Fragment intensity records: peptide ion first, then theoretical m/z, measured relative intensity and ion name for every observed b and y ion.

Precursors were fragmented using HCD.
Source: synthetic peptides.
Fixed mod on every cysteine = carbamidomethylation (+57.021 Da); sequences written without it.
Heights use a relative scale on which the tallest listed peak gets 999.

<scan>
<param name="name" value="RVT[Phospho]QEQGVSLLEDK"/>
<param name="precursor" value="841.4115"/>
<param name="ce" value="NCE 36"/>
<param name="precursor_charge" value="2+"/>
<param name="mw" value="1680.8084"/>
<masses>147.113 256.177 262.140 391.182 437.191 440.190 504.266 533.240 565.249 617.350 694.292 704.383 822.351 860.472 879.372 978.440 1065.472 1178.557 1245.632 1291.641 1420.683</masses>
<heights>500 280 999 390 60 50 450 80 60 190 150 270 160 90 260 130 80 60 40 70 90</heights>
<ann>"y1" "b2" "y2" "y3" "b3" "b7 2+" "y4" "b9 2+" "b4" "y5" "b5" "y6" "b6" "y8" "b7" "b8" "b9" "b10" "y11" "b11" "b12"</ann>
</scan>

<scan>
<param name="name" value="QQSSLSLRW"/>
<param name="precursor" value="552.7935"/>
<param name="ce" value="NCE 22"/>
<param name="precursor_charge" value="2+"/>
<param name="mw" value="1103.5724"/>
<masses>205.097 257.124 344.156 361.198 424.735 450.749 474.282 561.314 674.398 761.430 848.462</masses>
<heights>244 171 49 219 97 73 219 999 317 244 585</heights>
<ann>"y1" "b2" "b3" "y2" "y7 2+" "b8 2+" "y3" "y4" "y5" "y6" "y7"</ann>
</scan>

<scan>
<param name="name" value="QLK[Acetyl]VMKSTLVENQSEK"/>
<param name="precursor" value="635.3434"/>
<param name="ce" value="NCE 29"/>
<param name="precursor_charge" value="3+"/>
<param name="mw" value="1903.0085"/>
<masses>147.113 242.150 276.155 363.187 412.255 417.204 473.746 491.246 511.324 605.289 631.833 697.353 734.332 746.887 831.940 833.400 888.482 946.484 1047.532 1134.564</masses>
<heights>210 90 70 130 120 60 30 70 60 430 110 150 949 140 360 999 60 290 120 210</heights>
<ann>"y1" "b2" "y2" "y3" "b3" "y7 2+" "y8 2+" "y4" "b4" "y5" "y11 2+" "y12 2+" "y6" "y13 2+" "y14 2+" "y7" "y15 2+" "y8" "y9" "y10"</ann>
</scan>

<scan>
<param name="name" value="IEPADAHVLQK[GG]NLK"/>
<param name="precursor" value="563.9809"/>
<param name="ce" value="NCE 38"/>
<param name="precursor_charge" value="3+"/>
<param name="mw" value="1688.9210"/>
<masses>147.113 243.134 260.197 374.240 537.783 547.327 582.846 616.378 640.359 675.878 724.404 744.436 833.415 857.520 956.589 1074.558 1093.648 1164.685 1279.712 1350.749</masses>
<heights>330 599 200 270 80 210 210 450 170 280 539 360 90 999 609 70 230 70 50 40</heights>
<ann>"y1" "b2" "y2" "y3" "b10 2+" "y8 2+" "y9 2+" "y4" "y10 2+" "y11 2+" "y12 2+" "y5" "b8" "y6" "y7" "b10" "y8" "y9" "y10" "y11"</ann>
</scan>

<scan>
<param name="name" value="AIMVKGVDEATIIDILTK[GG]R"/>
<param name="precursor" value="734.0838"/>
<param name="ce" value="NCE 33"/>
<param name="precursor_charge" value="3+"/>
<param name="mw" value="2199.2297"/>
<masses>175.119 185.128 316.169 372.740 415.237 417.257 472.250 486.795 507.768 518.305 543.332 558.292 614.834 631.389 699.422 728.889 744.473 751.415 814.449 859.500 893.507 943.041 943.492 972.584 1008.562 1013.566 1014.529 1085.668 1115.577 1186.715 1228.661 1456.772</masses>
<heights>90 140 100 20 60 100 30 40 40 400 30 100 20 519 50 10 380 10 70 999 50 20 90 689 20 10 140 100 290 50 110 50</heights>
<ann>"y1" "b2" "b3" "y5 2+" "b4" "y2" "b9 2+" "y7 2+" "b10 2+" "y3" "b5" "b11 2+" "b12 2+" "y4" "b7" "b14 2+" "y5" "y12 2+" "b8" "y6" "y15 2+" "y16 2+" "b9" "y7" "y17 2+" "b18 2+" "b10" "y8" "b11" "y9" "b12" "b14"</ann>
</scan>

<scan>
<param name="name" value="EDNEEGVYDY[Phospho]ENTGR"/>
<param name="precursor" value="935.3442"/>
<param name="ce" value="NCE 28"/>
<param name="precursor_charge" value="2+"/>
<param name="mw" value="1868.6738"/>
<masses>232.140 245.077 333.188 359.120 447.231 488.162 576.274 617.205 756.288 773.295 819.303 934.330 1097.394 1196.462 1253.483 1382.526</masses>
<heights>40 30 40 40 90 130 90 40 40 80 160 330 999 130 589 120</heights>
<ann>"y2" "b2" "y3" "b3" "y4" "b4" "y5" "b5" "y12 2+" "b7" "y6" "y7" "y8" "y9" "y10" "y11"</ann>
</scan>

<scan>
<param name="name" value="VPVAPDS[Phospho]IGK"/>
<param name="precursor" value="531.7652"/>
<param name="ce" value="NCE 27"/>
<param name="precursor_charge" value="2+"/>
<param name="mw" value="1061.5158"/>
<masses>147.113 197.128 204.134 296.197 317.218 348.652 367.234 482.231 484.217 696.296 767.333 866.402 963.455</masses>
<heights>80 400 40 110 40 50 170 999 30 330 340 280 80</heights>
<ann>"y1" "b2" "y2" "b3" "y3" "y6 2+" "b4" "y9 2+" "y4" "y6" "y7" "y8" "y9"</ann>
</scan>

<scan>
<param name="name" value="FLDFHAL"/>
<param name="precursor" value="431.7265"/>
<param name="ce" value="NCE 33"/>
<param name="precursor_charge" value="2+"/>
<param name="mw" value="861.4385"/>
<masses>132.102 203.139 261.160 330.661 340.198 376.187 487.266 602.293 715.377</masses>
<heights>90 70 160 40 999 90 400 939 470</heights>
<ann>"y1" "y2" "b2" "b5 2+" "y3" "b3" "y4" "y5" "y6"</ann>
</scan>